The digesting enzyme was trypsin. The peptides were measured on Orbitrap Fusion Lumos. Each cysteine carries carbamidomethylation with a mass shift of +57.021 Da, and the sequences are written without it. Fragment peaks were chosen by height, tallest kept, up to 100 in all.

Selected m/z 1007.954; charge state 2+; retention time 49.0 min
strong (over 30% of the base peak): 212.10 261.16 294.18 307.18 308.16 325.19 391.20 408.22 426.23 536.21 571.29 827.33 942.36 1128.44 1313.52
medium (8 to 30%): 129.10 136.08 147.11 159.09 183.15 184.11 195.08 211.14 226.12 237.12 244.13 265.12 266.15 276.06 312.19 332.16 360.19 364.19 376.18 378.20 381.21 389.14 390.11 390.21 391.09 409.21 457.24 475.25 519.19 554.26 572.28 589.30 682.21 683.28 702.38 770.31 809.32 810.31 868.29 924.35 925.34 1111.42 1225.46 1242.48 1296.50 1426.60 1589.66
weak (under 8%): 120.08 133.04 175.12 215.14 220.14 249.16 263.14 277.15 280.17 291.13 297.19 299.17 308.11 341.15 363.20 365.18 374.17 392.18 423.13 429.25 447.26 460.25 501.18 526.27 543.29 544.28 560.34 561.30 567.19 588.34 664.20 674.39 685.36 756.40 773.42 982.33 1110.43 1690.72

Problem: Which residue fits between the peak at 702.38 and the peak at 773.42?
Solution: Subtraction gives 71.04, which matches the residue mass of alanine (A) (71.04).

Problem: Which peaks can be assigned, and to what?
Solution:
827.33,y7
942.36,y8
408.22,b4-H2O
325.19,b3
308.16,b3-NH3
212.10,b2
536.21,y4
307.18,b3-H2O
1313.52,y11
571.29,b5-H2O
294.18,internal-PLT-H2O
261.16,y2
1128.44,y9
426.23,b4
312.19,internal-PLT
409.21,b4-NH3
683.28,y5
1242.48,y10
376.18,y3
770.31,y6
195.08,b2-NH3
129.10,y1-H2O
1426.60,y12
211.14,internal-PL
184.11,a2
183.15,internal-PL-CO
925.34,y8-NH3
136.08,immonium Y
475.25,internal-PLTY
519.19,y4-NH3
702.38,b6
265.12,internal-TY
1111.42,y9-NH3
589.30,b5
1589.66,y13
360.19,internal-LTY-H2O
924.35,y8-H2O
378.20,internal-LTY
1296.50,y11-NH3
1225.46,y10-NH3
276.06,internal-CD
237.12,internal-TY-CO
809.32,y7-H2O
244.13,y2-NH3
810.31,y7-NH3
147.11,y1
390.11,internal-CDN
159.09,immonium W
674.39,a6
423.13,internal-FCD
1690.72,y14
561.30,a5
120.08,immonium F
215.14,internal-LT
1110.43,y9-H2O
588.34,internal-PLTYI
773.42,b7
685.36,b6-NH3
133.04,immonium C(cam)
277.15,internal-YI
299.17,internal-IAN
249.16,internal-YI-CO
308.11,internal-FC
297.19,a3
756.40,b7-NH3

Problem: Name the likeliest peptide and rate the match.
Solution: NPLTYIANWN[+0.9840]GSFCDNK, probability 99%